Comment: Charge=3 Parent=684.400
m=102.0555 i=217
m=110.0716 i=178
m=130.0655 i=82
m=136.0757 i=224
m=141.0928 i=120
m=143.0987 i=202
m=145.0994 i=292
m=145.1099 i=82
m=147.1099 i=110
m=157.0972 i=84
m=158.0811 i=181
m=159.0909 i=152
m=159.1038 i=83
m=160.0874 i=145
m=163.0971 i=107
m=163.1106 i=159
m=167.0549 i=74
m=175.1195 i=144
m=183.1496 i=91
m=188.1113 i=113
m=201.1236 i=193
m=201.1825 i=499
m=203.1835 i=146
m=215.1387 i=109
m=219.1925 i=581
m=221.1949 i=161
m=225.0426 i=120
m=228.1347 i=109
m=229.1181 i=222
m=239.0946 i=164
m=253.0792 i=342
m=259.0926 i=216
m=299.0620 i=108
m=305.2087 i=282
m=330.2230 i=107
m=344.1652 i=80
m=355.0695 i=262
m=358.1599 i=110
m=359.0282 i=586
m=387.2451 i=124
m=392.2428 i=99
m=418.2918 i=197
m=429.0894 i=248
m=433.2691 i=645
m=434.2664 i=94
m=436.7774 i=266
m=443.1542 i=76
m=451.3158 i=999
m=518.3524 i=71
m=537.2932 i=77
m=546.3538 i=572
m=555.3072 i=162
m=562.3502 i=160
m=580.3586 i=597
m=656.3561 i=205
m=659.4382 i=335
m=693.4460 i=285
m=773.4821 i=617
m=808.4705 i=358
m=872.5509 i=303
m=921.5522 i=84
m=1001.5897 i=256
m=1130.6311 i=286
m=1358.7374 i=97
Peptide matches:
#1 [+304.2054]-QILNVEELDLEK[+304.2054]: almost certain
PTMs: an iTRAQ 8-plex tag on the N-terminus and an iTRAQ 8-plex tag on K12 | Chemical formula: C77[13C]14H155N21[15N]2O29 | Monoisotopic mass: 2050.1771 Da | Explained intensity: 43% | Bond coverage: 11 of 11 | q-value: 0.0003 | Residues whose order the peaks leave open: none
Peak identities: 102.0555 (E immonium), 305.2087 (tag ion), 358.1599 (int VEE), 433.2691 (b1), 451.3158 (y1), 518.3524 (a2), 546.3538 (b2), 562.3502 (y2-H2O), 580.3586 (y2), 659.4382 (b3), 693.4460 (y3), 773.4821 (b4), 808.4705 (y4), 872.5509 (b5), 921.5522 (y5), 1001.5897 (b6), 1130.6311 (b7), 1358.7374 (b9)

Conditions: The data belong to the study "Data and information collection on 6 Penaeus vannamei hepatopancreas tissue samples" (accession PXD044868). Organism(s): Penaeus vannamei. The sample: material: hepatopancreas; treatment: white spot syndrome virus infection; time: 12 h post infection. Digest: trypsin. Note that the instrument was Q Exactive HF.